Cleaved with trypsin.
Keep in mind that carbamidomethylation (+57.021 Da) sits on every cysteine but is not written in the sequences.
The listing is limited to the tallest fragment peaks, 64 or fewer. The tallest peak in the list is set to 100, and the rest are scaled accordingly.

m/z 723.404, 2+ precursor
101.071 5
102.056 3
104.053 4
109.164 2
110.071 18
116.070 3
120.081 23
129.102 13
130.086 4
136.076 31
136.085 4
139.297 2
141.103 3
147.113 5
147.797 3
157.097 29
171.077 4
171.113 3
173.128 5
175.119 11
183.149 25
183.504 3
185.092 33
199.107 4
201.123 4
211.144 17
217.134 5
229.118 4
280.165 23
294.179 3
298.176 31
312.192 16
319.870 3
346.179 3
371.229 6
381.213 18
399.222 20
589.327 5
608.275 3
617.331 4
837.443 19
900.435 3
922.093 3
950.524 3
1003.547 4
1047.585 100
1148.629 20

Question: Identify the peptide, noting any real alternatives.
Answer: SPLTPITFALTER (confidence 0.99)

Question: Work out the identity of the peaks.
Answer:
ion	m/z
y1	175.12
y5	589.33
y7	837.44
y8	950.52
y9	1047.59
y10	1148.63
b2	185.09
b3	298.18
b4	399.22
b3-H2O	280.17
b4-H2O	381.21
a2	157.10
a4	371.23
internal TP-CO	171.11
internal PL-CO	183.15
internal TP	199.11
internal PL	211.14
internal PLT-H2O	294.18
internal PLT	312.19
immonium E	102.06
immonium F	120.08

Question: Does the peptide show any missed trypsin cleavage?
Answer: Missed cleavages: none.

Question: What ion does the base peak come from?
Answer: m/z 1047.585 is identified as y9, representing the last 9 residues (PITFALTER), charge 1+.

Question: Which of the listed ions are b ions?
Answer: b2, b3 and b4.